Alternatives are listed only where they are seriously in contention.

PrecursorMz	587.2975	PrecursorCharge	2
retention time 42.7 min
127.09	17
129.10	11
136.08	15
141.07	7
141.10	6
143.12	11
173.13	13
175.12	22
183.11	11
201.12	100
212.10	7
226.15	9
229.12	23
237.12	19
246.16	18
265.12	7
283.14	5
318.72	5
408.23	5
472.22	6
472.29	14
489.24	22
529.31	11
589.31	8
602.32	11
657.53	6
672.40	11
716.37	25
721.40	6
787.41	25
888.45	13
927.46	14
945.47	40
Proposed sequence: DLGTANLNEAR
Match probability: 99%
Modifications: none | Chemical formula: C47H80N16O19 | Theoretical neutral mass: 1172.5786 Da | Intensity explained: 61% | Cleavages seen: 8 of 10 | Organism: Salpingoeca rosetta | Measured neutral mass: 1172.580 Da | Residues the ladder does not order: D1-L2, N8-E9
Identified fragments:
mz,ion
201.12,a(2)
945.47,y(9)
787.41,y(7)
716.37,y(6)
229.12,b(2)
489.24,y(4)
175.12,y(1)
246.16,y(2)
927.46,y(9)-H2O
888.45,y(8)
602.32,y(5)
472.22,y(4)-NH3

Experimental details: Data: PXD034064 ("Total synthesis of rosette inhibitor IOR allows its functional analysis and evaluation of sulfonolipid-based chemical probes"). The proteins underwent trypsin digestion.